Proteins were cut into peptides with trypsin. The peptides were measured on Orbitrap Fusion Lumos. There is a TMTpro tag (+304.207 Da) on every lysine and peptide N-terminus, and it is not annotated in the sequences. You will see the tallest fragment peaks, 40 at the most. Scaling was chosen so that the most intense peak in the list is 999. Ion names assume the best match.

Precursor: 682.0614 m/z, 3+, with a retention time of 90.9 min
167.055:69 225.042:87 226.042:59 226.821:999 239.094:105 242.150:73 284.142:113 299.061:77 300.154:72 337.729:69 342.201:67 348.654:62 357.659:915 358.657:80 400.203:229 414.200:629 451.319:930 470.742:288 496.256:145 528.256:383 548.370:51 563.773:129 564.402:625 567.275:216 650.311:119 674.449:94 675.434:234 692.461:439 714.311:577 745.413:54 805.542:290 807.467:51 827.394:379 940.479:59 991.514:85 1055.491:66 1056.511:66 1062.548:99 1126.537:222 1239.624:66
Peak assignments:
y1: 451.32
y2: 564.40
y3: 692.46
y4: 805.54
b2: 567.28
b3: 714.31
b4: 827.39
b5: 940.48
b7: 1126.54
b8: 1239.62
y3-H2O: 674.45
y3-NH3: 675.43
b3-CH4SO: 650.31
b7-CH4SO: 1062.55
internal-IQ: 242.15
internal-LDA: 300.15
internal-LLD: 342.20
Candidates, best first: {"DM[+15.9949]M[+15.9949]LLDALIQLK": 0.99}
Modifications: oxidation on M2 and oxidation on M3
Share of listed intensity explained: 49%
Cleavages seen: 9 of 11
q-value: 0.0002
Measured neutral mass: 2043.162 Da